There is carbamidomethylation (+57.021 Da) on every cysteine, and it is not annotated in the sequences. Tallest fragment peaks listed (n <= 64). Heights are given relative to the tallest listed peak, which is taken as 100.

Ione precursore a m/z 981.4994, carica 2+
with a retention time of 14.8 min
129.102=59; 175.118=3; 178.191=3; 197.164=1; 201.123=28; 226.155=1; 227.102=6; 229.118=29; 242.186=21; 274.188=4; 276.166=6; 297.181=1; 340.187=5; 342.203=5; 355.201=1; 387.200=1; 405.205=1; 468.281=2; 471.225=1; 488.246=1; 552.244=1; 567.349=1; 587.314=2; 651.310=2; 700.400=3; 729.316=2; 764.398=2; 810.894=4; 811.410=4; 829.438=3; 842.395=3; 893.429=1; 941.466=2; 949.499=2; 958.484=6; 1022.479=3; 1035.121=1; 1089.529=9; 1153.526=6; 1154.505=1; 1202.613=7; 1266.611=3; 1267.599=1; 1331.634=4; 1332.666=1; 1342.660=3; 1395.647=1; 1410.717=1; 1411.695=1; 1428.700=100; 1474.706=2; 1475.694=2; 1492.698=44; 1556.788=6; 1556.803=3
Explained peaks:
mz,ion
175.118,y1 +R
276.166,y2 +T
405.205,y3 +E
552.244,y4 +M(+15.99)
651.310,y5 +V
764.398,y6 +I
893.429,y7 +E
1022.479,y8 +E
1153.526,y9 +M
1266.611,y10 +I
1395.647,y11 +E
1492.698,y12 +P
810.894,y13++ +K
229.118,b2 +DI
342.203,b3 +L
567.349,b5 +KP
387.200,y3-H2O
488.246,y4-CH4SO
587.314,y5-CH4SO
700.400,y6-CH4SO
829.438,y7-CH4SO
958.484,y8-CH4SO
1089.529,y9-CH4SO
1202.613,y10-CH4SO
1428.700,y12-CH4SO
1474.706,y12-H2O
1556.788,y13-CH4SO
201.123,a2
949.499,parent-CH4SO++
340.187,int. PEI
468.281,int. LKPE
471.225,int. PEIM
729.316,int. PEIMEE
Proposed peptide: DILKPEIMEEIVM(+15.99)ETR
Posterior probability: 0.99
Modifications: oxidation on M13; Formula: C84H144N20O29S2; Calculated monoisotopic mass: 1960.9850 Da; Explained intensity: 70%; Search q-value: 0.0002; Precursor neutral mass: 1960.984 Da

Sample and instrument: Digestion protease: trypsin. Mass spectrometer: Orbitrap Fusion Lumos.